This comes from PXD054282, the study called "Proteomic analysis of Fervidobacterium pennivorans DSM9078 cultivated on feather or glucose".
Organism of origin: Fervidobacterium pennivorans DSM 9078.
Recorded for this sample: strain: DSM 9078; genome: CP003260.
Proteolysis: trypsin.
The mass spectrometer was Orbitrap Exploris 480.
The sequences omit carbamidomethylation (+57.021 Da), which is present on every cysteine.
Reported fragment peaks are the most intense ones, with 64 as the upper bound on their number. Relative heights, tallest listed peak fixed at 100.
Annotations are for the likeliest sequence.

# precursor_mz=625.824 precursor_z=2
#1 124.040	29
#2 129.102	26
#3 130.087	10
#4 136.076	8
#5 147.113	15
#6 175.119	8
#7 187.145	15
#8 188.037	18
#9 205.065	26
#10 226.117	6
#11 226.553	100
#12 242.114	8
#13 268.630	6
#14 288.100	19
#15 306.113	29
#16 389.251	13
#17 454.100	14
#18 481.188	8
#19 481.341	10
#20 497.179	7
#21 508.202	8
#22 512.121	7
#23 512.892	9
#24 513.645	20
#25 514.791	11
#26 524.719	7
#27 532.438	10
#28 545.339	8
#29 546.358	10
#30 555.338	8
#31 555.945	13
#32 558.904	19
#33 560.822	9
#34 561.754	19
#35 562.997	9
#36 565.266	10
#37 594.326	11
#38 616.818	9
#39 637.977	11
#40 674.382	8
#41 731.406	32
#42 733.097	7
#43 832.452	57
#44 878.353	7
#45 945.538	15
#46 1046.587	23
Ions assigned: y1-H2O (129.102); y1-NH3 (130.087); y1 (147.113); b2 (205.065); b3-CH4SO (242.114); b3-H2O (288.100); b3 (306.113); y3 (389.251); y10-H2O++ (514.791); y5 (545.339); prec-H2O++ (616.818); y6 (674.382); y7 (731.406); y8 (832.452); y9 (945.538); y10 (1046.587)
Leading candidate: GM[Oxidation]TLTGEGVNKK (almost certain, 99%)
Mods: oxidation on M2
Cleavages seen: 8 of 11
Measured neutral mass: 1249.633 Da
Residues the ladder does not order: G1-M2, G8-V9, N10-K11